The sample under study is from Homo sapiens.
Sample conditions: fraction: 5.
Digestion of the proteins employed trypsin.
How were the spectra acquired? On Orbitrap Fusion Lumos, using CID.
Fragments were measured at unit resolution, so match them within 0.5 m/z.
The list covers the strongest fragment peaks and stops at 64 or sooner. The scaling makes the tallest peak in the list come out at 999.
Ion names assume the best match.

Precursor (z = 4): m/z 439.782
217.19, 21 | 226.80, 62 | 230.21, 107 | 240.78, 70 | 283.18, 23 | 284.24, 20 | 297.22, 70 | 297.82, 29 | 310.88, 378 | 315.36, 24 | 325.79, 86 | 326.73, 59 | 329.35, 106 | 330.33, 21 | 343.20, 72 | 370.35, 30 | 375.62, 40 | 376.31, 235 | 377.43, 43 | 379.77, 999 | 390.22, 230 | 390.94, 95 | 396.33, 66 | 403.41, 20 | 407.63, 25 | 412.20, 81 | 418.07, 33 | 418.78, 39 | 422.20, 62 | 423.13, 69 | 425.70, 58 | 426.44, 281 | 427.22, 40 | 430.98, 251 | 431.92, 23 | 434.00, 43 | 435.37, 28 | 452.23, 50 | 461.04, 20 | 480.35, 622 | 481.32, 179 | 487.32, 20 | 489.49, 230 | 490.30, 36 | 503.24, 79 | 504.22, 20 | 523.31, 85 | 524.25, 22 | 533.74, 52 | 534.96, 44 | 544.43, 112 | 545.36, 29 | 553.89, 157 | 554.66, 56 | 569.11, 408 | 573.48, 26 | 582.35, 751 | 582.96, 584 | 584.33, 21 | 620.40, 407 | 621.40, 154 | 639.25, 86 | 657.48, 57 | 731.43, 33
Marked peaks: {"310.88": "y3 2+", "325.79": "b4 2+", "343.20": "b1", "376.31": "y1", "377.43": "y1 isotope", "379.77": "b6 3+", "390.22": "b5 2+", "412.20": "b7 3+", "426.44": "y7 3+", "480.35": "b2", "481.32": "b2 isotope", "489.49": "y4 2+", "523.31": "y2", "524.25": "y2 isotope", "553.89": "y5 2+", "569.11": "b6 2+", "582.35": "y6 2+", "620.40": "y3", "621.40": "y3 isotope", "639.25": "y7 2+"}
Matches: {"[+229.1629]-LHIGEK[+229.1629]PFK[+229.1629]": "50%", "[+229.1629]-IHIGEK[+229.1629]PFK[+229.1629]": "50%"}
Precursor neutral mass: 1755.099 Da